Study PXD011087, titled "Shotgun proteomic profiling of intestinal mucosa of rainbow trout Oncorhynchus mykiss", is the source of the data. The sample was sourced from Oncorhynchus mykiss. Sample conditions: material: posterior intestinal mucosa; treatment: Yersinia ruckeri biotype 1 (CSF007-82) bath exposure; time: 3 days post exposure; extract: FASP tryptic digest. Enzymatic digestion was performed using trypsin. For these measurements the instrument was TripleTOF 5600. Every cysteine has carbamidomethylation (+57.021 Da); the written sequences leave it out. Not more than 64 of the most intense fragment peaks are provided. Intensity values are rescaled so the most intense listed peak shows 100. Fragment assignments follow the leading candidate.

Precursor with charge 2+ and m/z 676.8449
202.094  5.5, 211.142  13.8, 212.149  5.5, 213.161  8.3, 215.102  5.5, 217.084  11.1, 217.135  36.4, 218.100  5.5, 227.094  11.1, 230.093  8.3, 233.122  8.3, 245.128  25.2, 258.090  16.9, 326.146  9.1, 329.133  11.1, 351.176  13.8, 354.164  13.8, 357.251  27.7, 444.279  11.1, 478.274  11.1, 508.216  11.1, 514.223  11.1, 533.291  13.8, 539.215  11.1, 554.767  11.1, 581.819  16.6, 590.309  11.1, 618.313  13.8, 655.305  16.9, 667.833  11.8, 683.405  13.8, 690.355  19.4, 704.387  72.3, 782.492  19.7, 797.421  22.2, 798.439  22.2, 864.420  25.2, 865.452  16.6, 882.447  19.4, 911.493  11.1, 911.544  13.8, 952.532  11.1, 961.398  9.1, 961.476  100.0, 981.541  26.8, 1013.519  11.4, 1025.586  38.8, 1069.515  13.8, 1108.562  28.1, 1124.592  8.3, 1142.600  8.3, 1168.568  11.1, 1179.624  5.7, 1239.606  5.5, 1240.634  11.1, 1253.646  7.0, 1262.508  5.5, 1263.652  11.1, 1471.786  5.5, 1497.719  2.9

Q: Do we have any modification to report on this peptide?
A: No, none.

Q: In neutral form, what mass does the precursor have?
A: Applying (m/z − 1.00728) × 2 yields 1351.675 Da.

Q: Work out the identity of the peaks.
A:
  217.135 a2
  245.128 b2
  357.251 y3
  444.279 y4
  554.767 y9^2
  590.309 y5-NH3
  667.833 precursor-H2O^2
  704.387 y6
  864.420 y7
  961.476 y8
  1108.562 y9
  1239.606 y10

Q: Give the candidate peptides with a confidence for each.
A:
* LMFPCPYSPLK - 0.99